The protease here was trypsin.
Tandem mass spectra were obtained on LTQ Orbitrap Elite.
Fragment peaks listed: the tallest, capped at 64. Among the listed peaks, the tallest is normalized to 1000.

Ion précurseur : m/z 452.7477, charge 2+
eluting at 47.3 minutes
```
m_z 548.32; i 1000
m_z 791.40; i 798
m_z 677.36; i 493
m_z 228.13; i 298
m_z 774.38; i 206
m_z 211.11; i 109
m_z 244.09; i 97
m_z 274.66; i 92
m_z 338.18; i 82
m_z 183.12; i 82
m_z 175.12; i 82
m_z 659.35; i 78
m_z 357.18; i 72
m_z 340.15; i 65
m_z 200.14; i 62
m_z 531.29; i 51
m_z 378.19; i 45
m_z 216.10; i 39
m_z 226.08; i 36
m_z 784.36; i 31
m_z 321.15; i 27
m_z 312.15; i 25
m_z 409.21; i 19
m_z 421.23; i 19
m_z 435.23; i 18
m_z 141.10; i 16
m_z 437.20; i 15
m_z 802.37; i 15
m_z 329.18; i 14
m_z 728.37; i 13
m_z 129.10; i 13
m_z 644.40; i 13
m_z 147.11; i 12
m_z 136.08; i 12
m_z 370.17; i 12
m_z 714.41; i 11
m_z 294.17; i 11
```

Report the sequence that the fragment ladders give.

Precursor (2+) at m/z 452.7477: neutral mass 903.481 Da.

y ions in order from the C-terminus, measured from water plus a proton (19.018):
y1 175.12: +156.10 = R
y2 338.18: +163.06 = Y
y4 548.32: +210.14 = a gap (could be L/I + P, in either order)
y5 677.36: +129.04 = E
y6 791.40: +114.04 = N
MH+ exceeds the last y ion by 113.09, corresponding to L/I

The b ladder begins at 1.007 (a proton) and is read from the N-terminus:
b2 228.13: +227.12 = a gap (could be A + R, or L/I + N, or Q + V, in either order)
b3 357.18: +129.05 = E

Combined: LNE[gap 210.14]YR. These steps give only the mass of each gap. Leu and Ile weigh the same, so both are written L.

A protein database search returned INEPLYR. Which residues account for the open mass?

210.14 Da is PL, whose residues add up to 210.137.
The peptide's calculated mass is 903.481 Da.

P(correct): 0.99
Explained peaks: y1 at 175.12 | y2 at 338.18 | y4 at 548.32 | y4 2+ at 274.66 | y5 at 677.36 | y6 at 791.40 | b2 at 228.13 | b3 at 357.18 | y2-NH3 at 321.15 | y4-NH3 at 531.29 | y5-H2O at 659.35 | y6-NH3 at 774.38 | b3-NH3 at 340.15 | b4-NH3 at 437.20 | a2 at 200.14 | a3 at 329.18 | internal NE-CO at 216.10 | internal NE at 244.09 | immonium Y at 136.08